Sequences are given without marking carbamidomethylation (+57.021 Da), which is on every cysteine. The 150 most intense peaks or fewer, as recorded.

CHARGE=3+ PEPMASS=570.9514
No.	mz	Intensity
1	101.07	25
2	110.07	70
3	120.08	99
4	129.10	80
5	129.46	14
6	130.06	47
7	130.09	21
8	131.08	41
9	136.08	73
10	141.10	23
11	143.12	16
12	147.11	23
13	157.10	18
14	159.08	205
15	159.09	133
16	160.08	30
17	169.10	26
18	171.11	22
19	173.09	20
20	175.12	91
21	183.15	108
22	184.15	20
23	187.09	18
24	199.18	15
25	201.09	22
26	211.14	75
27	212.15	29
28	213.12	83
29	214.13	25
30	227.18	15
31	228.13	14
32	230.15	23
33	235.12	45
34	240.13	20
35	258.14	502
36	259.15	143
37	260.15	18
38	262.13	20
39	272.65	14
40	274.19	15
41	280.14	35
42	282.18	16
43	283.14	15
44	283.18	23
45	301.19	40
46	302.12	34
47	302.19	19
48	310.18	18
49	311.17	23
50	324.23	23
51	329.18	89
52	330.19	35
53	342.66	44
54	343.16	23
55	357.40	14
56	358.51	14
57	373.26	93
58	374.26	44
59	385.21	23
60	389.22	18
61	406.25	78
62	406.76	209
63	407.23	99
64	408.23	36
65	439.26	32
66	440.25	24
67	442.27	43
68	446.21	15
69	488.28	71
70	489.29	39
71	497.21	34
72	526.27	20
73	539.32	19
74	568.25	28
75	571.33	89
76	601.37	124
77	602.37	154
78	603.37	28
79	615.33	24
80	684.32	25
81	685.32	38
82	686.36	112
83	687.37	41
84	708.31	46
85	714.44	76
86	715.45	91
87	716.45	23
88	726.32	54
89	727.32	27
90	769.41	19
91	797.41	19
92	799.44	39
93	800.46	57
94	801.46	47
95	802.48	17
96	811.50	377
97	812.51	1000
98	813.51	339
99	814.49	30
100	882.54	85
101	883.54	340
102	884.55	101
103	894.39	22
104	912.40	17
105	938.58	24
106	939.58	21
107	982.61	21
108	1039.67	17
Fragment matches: y_1 +K = 147.11, y_2 +Y = 310.18, y_3 +P = 407.23, y_4^2 +H = 272.65, y_5 +A = 615.33, y_6 +A = 686.36, y_7 +L = 799.44, b_4 = 497.21, b_5 +A = 568.25, b_7 +GT = 726.32, b_8 +W = 912.40, y_1-18 = 129.10, y_1-17 = 130.09, y_3-18 = 389.22, b_7-18 = 708.31, b_8-18 = 894.39, Imm-H = 110.07, Imm-F = 120.08, Imm-Y = 136.08, Imm-W = 159.09, y_3 13C = 408.23, y_6 13C = 687.37, b_7 13C = 727.32
Rank 1: (+27.99)-SFPHAGTWLAAHPYK
ID confidence: weak
Other possibilities: S(+27.99)FPHAGTWLAAHPYK (very weak)
Positional isomers that this scan does not fully resolve.
Observed mass: 1709.832 Da

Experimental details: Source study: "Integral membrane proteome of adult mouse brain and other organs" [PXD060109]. The sample was sourced from Mus musculus. The sample: genotype: wild type; material: spleen; extract: integral membrane fraction (carbonate-extracted); time: adult. The digestion used trypsin.